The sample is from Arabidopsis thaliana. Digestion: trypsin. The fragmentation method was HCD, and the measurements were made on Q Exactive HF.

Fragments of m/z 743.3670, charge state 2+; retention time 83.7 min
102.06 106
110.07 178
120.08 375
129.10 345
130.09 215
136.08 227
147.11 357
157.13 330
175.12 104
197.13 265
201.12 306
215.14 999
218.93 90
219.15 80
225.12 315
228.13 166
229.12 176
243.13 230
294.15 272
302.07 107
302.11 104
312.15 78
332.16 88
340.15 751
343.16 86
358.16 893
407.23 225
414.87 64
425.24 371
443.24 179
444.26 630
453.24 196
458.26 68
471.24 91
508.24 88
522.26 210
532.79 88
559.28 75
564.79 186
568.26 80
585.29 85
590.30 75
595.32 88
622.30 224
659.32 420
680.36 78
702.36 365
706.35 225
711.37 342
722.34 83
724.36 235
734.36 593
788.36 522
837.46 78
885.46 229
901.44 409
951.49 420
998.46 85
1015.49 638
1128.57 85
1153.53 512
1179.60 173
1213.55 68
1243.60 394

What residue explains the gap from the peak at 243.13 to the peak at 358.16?
The residue mass of aspartate (D) is 115.03, which matches the gap of 115.03.

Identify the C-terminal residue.
Lysine (K).

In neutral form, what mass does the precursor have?
With 1.00728 as the proton mass, (m/z − 1.00728) × 2 = 1484.719 Da.

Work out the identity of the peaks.
215.14 a2; 358.16 b3; 340.15 b3-H2O; 1015.49 y8; 734.36 precursor-H2O 2+; 788.36 y6; 951.49 y8-CH4SO; 659.32 y5; 901.44 y7; 1243.60 y10; 147.11 y1; 129.10 y1-H2O; 711.37 precursor-CH4SO 2+; 225.12 b2-H2O; 201.12 internal-LD-CO; 294.15 y2; 724.36 y6-CH4SO; 243.13 b2; 407.23 y3; 622.30 y10 2+; 130.09 y1-NH3; 522.26 y4; 453.24 b4-H2O; 564.79 y9 2+; 110.07 imm H; 229.12 internal-LD; 1179.60 y10-CH4SO; 228.13 internal-IN; 102.06 a1; 471.24 b4; 595.32 y5-CH4SO; 532.79 y9-CH4SO 2+; 508.24 y8 2+; 343.16 internal-DIN; 585.29 b5; 1128.57 y9; 998.46 y8-NH3; 568.26 b5-NH3; 680.36 b6-H2O; 590.30 y10-CH4SO 2+; 458.26 y4-CH4SO

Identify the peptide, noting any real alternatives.
ELDINIEHDLM(+15.99)K
Certainty: confident, 99%
Lower-ranked matches: nothing close

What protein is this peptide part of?
Fatty acyl-CoA reductase 1 (FAR1, Q39152), residues 189 to 200 (shared; other genes: 2).

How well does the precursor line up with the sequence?
From the calculated m/z, 743.3663, an error of +0.9 ppm follows.

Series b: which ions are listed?
b2, b3, b4 and b5.

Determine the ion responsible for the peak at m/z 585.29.
Peak at m/z 585.29, assigned b5: the first 5 residues (ELDIN), charge 1+.